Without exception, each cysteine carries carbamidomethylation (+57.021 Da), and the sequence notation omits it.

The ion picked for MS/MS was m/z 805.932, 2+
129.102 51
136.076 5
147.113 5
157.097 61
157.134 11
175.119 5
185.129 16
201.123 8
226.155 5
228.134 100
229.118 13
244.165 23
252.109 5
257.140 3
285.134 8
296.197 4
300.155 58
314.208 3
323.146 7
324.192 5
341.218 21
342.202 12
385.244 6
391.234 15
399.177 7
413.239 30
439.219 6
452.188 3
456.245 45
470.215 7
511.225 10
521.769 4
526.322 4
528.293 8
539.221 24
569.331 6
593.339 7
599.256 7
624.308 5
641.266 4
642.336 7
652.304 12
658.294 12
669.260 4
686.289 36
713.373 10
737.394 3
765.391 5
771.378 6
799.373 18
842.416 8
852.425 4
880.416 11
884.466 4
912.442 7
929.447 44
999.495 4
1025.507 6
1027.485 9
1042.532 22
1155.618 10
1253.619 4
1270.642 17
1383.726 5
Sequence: (+43.01)-IALDLISEANHFPK
Probability: 99%
PTMs: carbamylation on the N-terminus; Elemental formula: C73H115N19O22; Intensity explained: 75%; Bonds covered: 13 of 13; Source protein: Protein arginine N-methyltransferase 9 (PRMT9, Q6P2P2); Protein positions: 617-630; Residues whose order the peaks leave open: none
Explained peaks: 228.134 b(2); 157.097 b(1); 300.155 internal ALD; 129.102 a(1); 456.245 b(4); 929.447 y(8); 413.239 internal ALDL; 244.165 y(2); 1042.532 y(9); 341.218 b(3); 1270.642 y(11); 185.129 internal AL; 391.234 y(3); 229.118 internal LD; 342.202 internal LDL; 157.134 internal AL-CO; 1155.618 y(10); 713.373 y(6); 842.416 y(7); 528.293 y(4); 201.123 internal IS; 285.134 internal HF; 399.177 internal NHF; 642.336 y(5); 470.215 internal ANHF; 323.146 internal ANH; 569.331 b(5); 1025.507 y(9)-NH3; 252.109 internal NH; 1383.726 y(12); 147.113 y(1); 226.155 y(2)-H2O; 1253.619 y(11)-NH3; 296.197 internal LIS-H2O; 521.769 y(9)^2+; 257.140 internal HF-CO; 452.188 internal EANH; 314.208 internal LIS

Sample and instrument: organism=Homo sapiens. Experimental condition: clinical group: histologically normal; time: adult; material: CD4+ T cells; extract: basic reversed-phase peptide fractionation; method: basic reversed-phase fractionation, LTQ Orbitrap Elite; fraction: 15. Digest: trypsin. For these spectra the fragmentation method was HCD.